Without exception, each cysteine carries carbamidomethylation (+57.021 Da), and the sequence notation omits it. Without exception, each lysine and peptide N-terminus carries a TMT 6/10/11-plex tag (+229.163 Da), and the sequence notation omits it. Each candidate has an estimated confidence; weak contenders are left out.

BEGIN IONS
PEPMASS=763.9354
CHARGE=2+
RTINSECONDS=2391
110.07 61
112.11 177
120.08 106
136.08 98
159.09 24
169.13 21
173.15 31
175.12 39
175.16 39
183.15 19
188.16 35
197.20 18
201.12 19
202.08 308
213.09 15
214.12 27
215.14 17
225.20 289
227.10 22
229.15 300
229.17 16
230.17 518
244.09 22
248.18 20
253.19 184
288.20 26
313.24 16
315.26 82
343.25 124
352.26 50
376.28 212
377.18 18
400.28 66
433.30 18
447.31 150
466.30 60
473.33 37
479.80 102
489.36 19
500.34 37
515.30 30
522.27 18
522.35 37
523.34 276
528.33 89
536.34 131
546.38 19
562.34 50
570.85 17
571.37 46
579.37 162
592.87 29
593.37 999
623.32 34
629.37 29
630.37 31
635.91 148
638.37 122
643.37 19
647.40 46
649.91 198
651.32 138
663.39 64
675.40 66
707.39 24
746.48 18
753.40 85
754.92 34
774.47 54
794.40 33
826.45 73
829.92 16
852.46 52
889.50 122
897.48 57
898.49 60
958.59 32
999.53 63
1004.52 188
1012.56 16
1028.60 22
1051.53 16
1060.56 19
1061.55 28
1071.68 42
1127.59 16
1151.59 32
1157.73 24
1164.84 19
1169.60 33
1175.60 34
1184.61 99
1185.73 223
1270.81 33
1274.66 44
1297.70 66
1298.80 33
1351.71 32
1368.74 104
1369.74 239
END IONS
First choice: LGQFVDDFK (prob. 99%)
PTMs: only the fixed ones | Elemental formula: C66[13C]8H113N13[15N]2O19 | Theoretical neutral mass: 1525.8546 Da | Bond coverage: 8 of 8 | From protein: Single-stranded-DNA-specific exonuclease RecJ (recJ, A0A1Z3W7H8) | Residues: 530-538 | Precursor neutral mass: 1525.856 Da | Stretches of unproven order: none
Annotation:
cleaved tag: 230.17
y2: 523.34
y1: 376.28
b7: 1004.52
b1: 343.25
y3: 638.37
b6: 889.50
imm(F): 120.08
y8: 1184.61
b3: 528.33
y4: 753.40
a1: 315.26
b4: 675.40
b2: 400.28
y6: 999.53
b5: 774.47
y5: 852.46
a4: 647.40
a3: 500.34
precursor-18^2+: 754.92
b8: 1151.59
a5: 746.48
y7: 1127.59

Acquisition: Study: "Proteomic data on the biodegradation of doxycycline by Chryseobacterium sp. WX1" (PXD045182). Taxonomy: Chryseobacterium sp. P567. Sample conditions: strain: WX1; material: cells; time: 24 h; medium: doxycycline degradation medium. Proteins were digested with trypsin. Mass spectrometer: Orbitrap Exploris 480. Fragmentation method: HCD.